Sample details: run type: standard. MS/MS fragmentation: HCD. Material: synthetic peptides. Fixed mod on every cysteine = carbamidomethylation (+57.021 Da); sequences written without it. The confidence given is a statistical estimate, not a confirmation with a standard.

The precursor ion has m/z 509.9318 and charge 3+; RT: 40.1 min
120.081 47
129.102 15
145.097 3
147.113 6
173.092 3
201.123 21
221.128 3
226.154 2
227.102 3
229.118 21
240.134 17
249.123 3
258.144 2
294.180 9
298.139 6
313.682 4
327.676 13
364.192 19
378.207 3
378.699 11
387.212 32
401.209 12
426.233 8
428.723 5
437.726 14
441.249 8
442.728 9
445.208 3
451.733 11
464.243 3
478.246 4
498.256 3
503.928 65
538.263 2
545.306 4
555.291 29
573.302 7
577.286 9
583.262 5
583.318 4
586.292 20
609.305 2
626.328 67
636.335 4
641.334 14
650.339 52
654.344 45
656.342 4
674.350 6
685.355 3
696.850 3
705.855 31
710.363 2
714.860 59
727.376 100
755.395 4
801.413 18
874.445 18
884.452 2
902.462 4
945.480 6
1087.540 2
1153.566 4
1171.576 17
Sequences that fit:
* VEKPEAFTANFFK, probability 0.99
Molecular formula: C73H106N16O20
Theoretical neutral mass: 1526.7769 Da
Mass error: -2.2 ppm
Matched intensity: 90%
Neutral mass: 1526.774 Da
Assigned peaks: {"y6": 727.376, "y5": 626.328, "precursor-H2O+++": 503.928, "y12++": 714.860, "y11++": 650.339, "imm F": 120.081, "b6": 654.344, "y12-H2O++": 705.855, "y4": 555.291, "b2": 229.118, "a2": 201.123, "y10++": 586.292, "y6++": 364.192, "b7": 801.413, "y7": 874.445, "y10": 1171.576, "EK-H2O internal": 240.134, "y1-H2O": 129.102, "y11-H2O++": 641.334, "y7++": 437.726, "b6++": 327.676, "b7++": 401.209, "b8++": 451.733, "y10-H2O++": 577.286, "y2": 294.180, "b8-H2O++": 442.728, "KPEA internal": 426.233, "y3": 441.249, "PEA internal": 298.139, "y1": 147.113, "y8": 945.480, "y7-H2O++": 428.723, "b6-H2O": 636.335, "b9-H2O++": 478.246, "b8": 902.462, "y10-H2O": 1153.566, "y8-H2O++": 464.243, "FT internal": 249.123, "y3++": 221.128, "TA internal": 173.092, "PEAF internal": 445.208, "PE internal": 227.102, "TA-CO internal": 145.097, "b10": 1087.540, "KP internal": 226.154, "y4-NH3": 538.263, "EK internal": 258.144, "y5-NH3": 609.305, "b8-H2O": 884.452}